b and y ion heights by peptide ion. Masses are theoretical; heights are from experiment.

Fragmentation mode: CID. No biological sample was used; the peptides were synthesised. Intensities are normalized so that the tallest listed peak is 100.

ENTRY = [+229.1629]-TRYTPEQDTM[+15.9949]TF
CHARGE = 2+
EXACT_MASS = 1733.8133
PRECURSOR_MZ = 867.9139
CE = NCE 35
mz	rel. int.	ion
267.13	1	y2
331.22	1	b1
487.32	2	b2
489.27	5	b6²⁺
515.22	2	y4
553.30	8	b7²⁺
610.81	100	b8²⁺
650.38	3	b3
661.33	20	b9²⁺
702.81	15	y11²⁺
734.85	23	b10²⁺
751.43	17	b4
758.30	2	y6
785.37	15	b11²⁺
977.53	15	b6
984.40	11	y8
1085.45	1	y9
1105.58	8	b7
1220.61	17	b8
1321.66	5	b9
1404.61	3	y11
1468.69	2	b10

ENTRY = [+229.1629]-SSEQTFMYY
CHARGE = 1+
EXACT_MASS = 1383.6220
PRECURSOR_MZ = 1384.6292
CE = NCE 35
mz	rel. int.	ion
533.28	8	b3
661.34	12	b4
762.38	19	b5
909.45	47	b6
1040.49	73	b7
1203.56	100	b8

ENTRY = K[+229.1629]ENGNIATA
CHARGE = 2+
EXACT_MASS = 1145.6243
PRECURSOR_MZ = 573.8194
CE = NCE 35
mz	rel. int.	ion
191.10	4	y2
262.14	6	y3
329.69	2	b4²⁺
375.22	5	y4
386.71	3	b5²⁺
443.25	15	b6²⁺
478.77	38	b7²⁺
487.31	14	b2
489.27	4	y5
529.30	100	b8²⁺
546.29	12	y6
658.37	2	b4
660.33	2	y7
772.42	9	b5
789.37	1	y8
885.50	19	b6
956.54	23	b7

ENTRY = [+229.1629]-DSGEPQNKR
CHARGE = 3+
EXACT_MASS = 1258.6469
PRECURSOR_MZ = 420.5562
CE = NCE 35
mz	rel. int.	ion
175.12	8	y1
273.16	1	y4²⁺
303.21	2	y2
321.69	100	y5²⁺
345.20	6	b1
386.21	1	y6²⁺
432.23	2	b2
458.24	9	y8²⁺
489.25	17	b3
543.27	2	b8²⁺
545.32	5	y4
618.29	60	b4
642.37	14	y5

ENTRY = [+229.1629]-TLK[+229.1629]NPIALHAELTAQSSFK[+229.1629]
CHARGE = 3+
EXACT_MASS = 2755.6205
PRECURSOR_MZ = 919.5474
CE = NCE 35
mz	rel. int.	ion
376.28	48	y1
458.31	31	b4²⁺
523.34	24	y2
563.37	21	b6²⁺
598.89	59	b7²⁺
610.38	38	y3
655.86	66	y10²⁺
697.41	41	y4
723.96	100	b9²⁺
759.48	83	b10²⁺
780.93	10	y12²⁺
801.56	21	b3
816.45	38	y13²⁺
824.00	79	b11²⁺
825.47	66	y5
872.99	3	y14²⁺
880.55	97	b12²⁺
896.50	66	y6
931.07	10	b13²⁺
966.59	28	b14²⁺
978.54	7	y16²⁺
997.55	55	y7
1012.66	7	b5
1030.62	48	b15²⁺
1074.13	34	b16²⁺
1110.64	41	y8
1117.65	7	b17²⁺
1125.74	21	b6
1191.18	28	b18²⁺
1196.78	10	b7
1213.71	3	y18²⁺
1239.68	45	y9
1309.86	34	b8
1310.72	55	y10
1446.92	7	b9
1447.77	7	y11

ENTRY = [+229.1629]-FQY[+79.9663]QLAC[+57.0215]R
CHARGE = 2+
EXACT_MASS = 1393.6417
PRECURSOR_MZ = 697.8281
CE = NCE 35
mz	rel. int.	ion
324.17	1	y5²⁺
335.15	19	y2
377.24	47	b1
406.19	35	y3
445.68	6	y6²⁺
505.30	39	b2
519.27	29	y4
647.33	28	y5
748.33	25	b3
876.39	64	b4
890.36	43	y6
989.47	70	b5
1018.42	28	y7
1060.51	100	b6
1220.54	47	b7

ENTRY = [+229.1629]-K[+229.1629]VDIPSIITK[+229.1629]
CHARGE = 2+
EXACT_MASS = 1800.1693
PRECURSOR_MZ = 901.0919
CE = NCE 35
mz	rel. int.	ion
376.28	10	y1
477.32	14	y2
549.85	2	b6²⁺
587.43	19	b1
590.41	12	y3
606.39	2	b7²⁺
662.93	3	b8²⁺
686.50	9	b2
703.49	5	y4
713.46	2	b9²⁺
790.52	3	y5
801.52	100	b3
887.58	38	y6
914.61	20	b4
1000.66	60	y7
1011.66	1	b5
1098.69	5	b6
1115.69	12	y8
1211.78	8	b7
1214.76	15	y9
1324.86	10	b8
1425.91	3	b9

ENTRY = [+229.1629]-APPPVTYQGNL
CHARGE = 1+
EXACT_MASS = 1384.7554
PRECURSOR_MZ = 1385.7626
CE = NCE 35
mz	rel. int.	ion
691.43	1	b5
792.48	2	b6
891.46	4	y8
955.55	3	b7
988.51	7	y9
1083.60	3	b8
1085.56	100	y10
1140.63	1	b9
1254.67	4	b10

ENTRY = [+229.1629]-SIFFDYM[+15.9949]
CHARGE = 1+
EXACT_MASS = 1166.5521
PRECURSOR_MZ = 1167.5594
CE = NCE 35
mz	rel. int.	ion
430.29	5	b2
577.35	45	b3
724.42	10	b4
839.45	76	b5
851.36	3	y6
1002.51	100	b6

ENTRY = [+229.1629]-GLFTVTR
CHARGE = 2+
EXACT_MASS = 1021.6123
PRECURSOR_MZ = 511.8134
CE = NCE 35
mz	rel. int.	ion
175.12	44	y1
276.17	6	y2
287.19	17	b1
375.24	5	y3
400.28	28	b2
476.28	12	y4
547.34	37	b3
623.35	29	y5
648.39	92	b4
736.44	14	y6
747.46	100	b5
848.51	70	b6

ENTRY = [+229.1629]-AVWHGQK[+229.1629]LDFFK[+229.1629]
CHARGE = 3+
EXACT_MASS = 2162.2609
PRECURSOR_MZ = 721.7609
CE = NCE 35
mz	rel. int.	ion
301.21	14	b1
376.28	11	y1
400.28	22	b2
454.75	2	b6²⁺
523.34	10	y2
586.36	21	b3
628.39	15	y6²⁺
633.38	21	b7²⁺
670.41	100	y3
689.92	26	b8²⁺
692.42	5	y7²⁺
723.41	2	b4
747.44	87	b9²⁺
780.44	5	b5
785.44	18	y4
789.46	20	y9²⁺
820.97	11	b10²⁺
882.50	49	y10²⁺
894.50	12	b11²⁺
898.52	13	y5
908.49	9	b6
932.04	14	y11²⁺
1255.78	2	y6
1265.75	2	b7
1440.86	2	y8
1493.86	2	b9